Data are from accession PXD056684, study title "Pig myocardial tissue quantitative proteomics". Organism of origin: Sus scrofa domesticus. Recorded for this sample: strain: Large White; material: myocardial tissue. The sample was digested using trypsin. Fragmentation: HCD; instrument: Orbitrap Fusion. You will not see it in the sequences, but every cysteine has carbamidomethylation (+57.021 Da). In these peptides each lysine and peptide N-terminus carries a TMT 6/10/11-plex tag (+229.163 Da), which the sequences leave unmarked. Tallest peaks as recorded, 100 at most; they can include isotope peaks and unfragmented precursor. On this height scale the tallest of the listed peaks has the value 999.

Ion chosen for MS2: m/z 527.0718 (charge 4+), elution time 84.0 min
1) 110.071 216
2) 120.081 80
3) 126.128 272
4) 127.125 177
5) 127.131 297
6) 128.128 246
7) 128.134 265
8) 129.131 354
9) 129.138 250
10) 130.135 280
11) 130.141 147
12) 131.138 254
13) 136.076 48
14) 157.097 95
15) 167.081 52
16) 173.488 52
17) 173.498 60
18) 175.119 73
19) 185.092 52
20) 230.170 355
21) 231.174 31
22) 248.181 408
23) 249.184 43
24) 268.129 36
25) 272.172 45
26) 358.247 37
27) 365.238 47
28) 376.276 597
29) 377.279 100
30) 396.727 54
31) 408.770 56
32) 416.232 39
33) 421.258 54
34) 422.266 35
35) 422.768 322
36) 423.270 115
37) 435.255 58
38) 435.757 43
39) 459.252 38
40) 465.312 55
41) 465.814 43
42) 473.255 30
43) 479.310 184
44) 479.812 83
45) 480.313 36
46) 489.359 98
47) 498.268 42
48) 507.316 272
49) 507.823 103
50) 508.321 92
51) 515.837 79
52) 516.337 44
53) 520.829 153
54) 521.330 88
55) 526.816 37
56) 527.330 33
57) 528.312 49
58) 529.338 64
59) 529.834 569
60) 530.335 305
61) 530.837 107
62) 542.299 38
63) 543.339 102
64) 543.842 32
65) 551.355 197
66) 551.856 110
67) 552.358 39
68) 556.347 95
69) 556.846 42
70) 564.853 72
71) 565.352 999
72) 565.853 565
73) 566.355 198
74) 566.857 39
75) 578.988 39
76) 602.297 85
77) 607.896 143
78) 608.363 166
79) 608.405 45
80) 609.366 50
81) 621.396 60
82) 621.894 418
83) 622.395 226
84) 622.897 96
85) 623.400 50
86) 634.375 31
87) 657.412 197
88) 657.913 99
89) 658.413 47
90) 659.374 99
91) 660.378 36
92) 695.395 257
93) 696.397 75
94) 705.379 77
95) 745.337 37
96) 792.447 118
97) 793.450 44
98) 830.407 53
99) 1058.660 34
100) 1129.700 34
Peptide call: QKEITALAPSTMK (99%)
Modifications: only the fixed ones
Formula: C85[13C]12H168N19[15N]3O26S
Calculated monoisotopic mass: 2104.2534 Da
Error: +2.2 ppm
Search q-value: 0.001
Precursor neutral mass: 2104.258 Da
Annotated peaks: 565.352 [b6++], 376.276 [y1], 529.834 [b5++], 565.853 [b6++ isotope], 621.894 [b7++], 230.170 [tag ion], 129.131 [reporter], 422.768 [b3++], 530.335 [b5++ isotope], 127.131 [reporter], 130.135 [reporter], 126.128 [reporter], 507.316 [y2], 128.134 [reporter], 695.395 [y4], 131.138 [reporter], 129.138 [reporter], 128.128 [reporter], 622.395 [b7++ isotope], 566.355 [b6++ 2nd isotope], 657.412 [b8++], 479.310 [b4++], 127.125 [reporter], 608.363 [y3], 520.829 [b5-H2O++], 130.141 [reporter], 792.447 [y5], 423.270 [b3++ isotope], 530.837 [b5++ 2nd isotope], 377.279 [y1 isotope], 657.913 [b8++ isotope], 622.897 [b7++ 2nd isotope], 556.347 [b6-H2O++], 157.097 [int. PS-CO], 508.321 [y2 isotope], 521.330 [b5-H2O++ isotope], 479.812 [b4++ isotope], 696.397 [y4 isotope], 396.727 [y5++], 167.081 [int. PS-H2O], 185.092 [int. PS], 609.366 [y3 isotope], 623.400 [b7++ 3rd isotope], 658.413 [b8++ 2nd isotope], 793.450 [y5 isotope], 556.846 [b6-H2O++ isotope], 566.857 [b6++ 3rd isotope], 358.247 [b2++], 480.313 [b4++ 2nd isotope], 1058.660 [b5], 1129.700 [b6], 231.174 [tag ion isotope]